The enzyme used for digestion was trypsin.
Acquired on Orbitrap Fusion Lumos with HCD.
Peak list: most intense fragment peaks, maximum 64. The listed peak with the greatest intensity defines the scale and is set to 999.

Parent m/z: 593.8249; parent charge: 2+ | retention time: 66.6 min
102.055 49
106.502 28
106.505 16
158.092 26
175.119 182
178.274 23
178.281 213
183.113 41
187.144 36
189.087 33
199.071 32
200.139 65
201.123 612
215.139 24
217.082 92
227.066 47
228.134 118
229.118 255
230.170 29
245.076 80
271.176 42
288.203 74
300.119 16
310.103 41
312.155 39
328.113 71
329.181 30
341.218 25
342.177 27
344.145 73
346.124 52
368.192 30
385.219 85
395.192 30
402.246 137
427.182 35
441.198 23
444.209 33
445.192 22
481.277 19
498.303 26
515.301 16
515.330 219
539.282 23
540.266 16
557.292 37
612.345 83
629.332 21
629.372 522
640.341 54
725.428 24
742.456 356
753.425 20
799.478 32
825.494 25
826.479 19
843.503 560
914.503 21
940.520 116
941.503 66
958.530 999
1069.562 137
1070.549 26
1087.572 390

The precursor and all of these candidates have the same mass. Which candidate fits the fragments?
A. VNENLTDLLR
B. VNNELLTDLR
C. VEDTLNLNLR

C
The counts of b and y ions that match are 3 for A, 3 for B and 12 for C.

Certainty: near certain
Peak assignments:
102.055 → Imm-E
158.092 → y1-NH3
175.119 → y1
187.144 → TL-CO internal
189.087 → DT-CO internal
199.071 → DT-H2O internal
200.139 → LN-CO internal
201.123 → a2
215.139 → TL internal
217.082 → DT internal
227.066 → ED-H2O internal
228.134 → LN internal
229.118 → b2
245.076 → ED internal
271.176 → y2-NH3
288.203 → y2
328.113 → EDT-H2O internal
329.181 → TLN internal
341.218 → LNL internal
342.177 → NLN internal
344.145 → b3
346.124 → EDT internal
385.219 → y3-NH3
402.246 → y3
427.182 → b4-H2O
444.209 → DTLN internal
445.192 → b4
498.303 → y4-NH3
515.330 → y4
540.266 → b5-H2O
612.345 → y5-NH3
629.372 → y5
725.428 → y6-NH3
742.456 → y6
825.494 → y7-H2O
826.479 → y7-NH3
843.503 → y7
940.520 → y8-H2O
941.503 → y8-NH3
958.530 → y8
1069.562 → y9-H2O
1070.549 → y9-NH3
1087.572 → y9